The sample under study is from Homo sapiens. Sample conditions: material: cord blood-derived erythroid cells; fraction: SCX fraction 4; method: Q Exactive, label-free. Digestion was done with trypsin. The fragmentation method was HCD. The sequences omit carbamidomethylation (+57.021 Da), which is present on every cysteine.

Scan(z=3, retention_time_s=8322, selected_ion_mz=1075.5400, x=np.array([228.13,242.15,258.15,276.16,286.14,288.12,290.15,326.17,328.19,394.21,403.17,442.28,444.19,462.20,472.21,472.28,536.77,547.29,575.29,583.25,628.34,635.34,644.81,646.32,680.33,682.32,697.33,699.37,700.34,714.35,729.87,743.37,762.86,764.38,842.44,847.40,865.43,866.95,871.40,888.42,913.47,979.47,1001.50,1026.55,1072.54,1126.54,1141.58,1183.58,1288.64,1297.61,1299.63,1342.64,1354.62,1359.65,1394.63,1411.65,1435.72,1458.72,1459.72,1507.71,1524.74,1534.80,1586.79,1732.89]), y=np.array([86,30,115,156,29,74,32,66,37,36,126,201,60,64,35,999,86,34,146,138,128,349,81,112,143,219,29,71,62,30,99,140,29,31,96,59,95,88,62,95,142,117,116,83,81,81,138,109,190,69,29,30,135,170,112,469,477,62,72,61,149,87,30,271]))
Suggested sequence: AFAGDIANQLATDAVQILGGNGFNTEYPVEK via the M+1 peak [probable, 90%]
Formula: C143H219N37O48
Share of listed intensity explained: 58%
Backbone bonds with an ion: 22 of 30
Protein: Medium-chain specific acyl-CoA dehydrogenase, mitochondrial (ACADM, P11310)
Observed mass: 3223.598 Da (M+1 peak)
Residues whose order the peaks leave open: A1-A3, G4-D5, N8-Q9, T12-A14, P28-V29, E30-K31
Matched peaks: y2 = 276.16 | y4 = 472.28 | y5 = 635.34 | y6 = 764.38 | y7 = 865.43 | y8 = 979.47 | y9 = 1126.54 | y10 = 1183.58 | y11 = 1297.61 | y12 = 1354.62 | y13 = 1411.65 | y14 = 1524.74 | y14++ = 762.86 | b3 = 290.15 | b5 = 462.20 | b6 = 575.29 | b7 = 646.32 | b9 = 888.42 | b10 = 1001.50 | b11 = 1072.54 | b14 = 1359.65 | b15 = 1458.72 | b16 = 1586.79 | y2-H2O = 258.15 | y13-NH3 = 1394.63 | y13-H2O++ = 697.33 | y14-NH3 = 1507.71 | b5-H2O = 444.19 | b9-NH3 = 871.40 | b14-NH3 = 1342.64 | a6 = 547.29 | int(VQ) = 228.13 | int(QL) = 242.15 | int(GDI) = 286.14 | int(ATD) = 288.12 | int(PVE) = 326.17 | b15 M+1 = 1459.72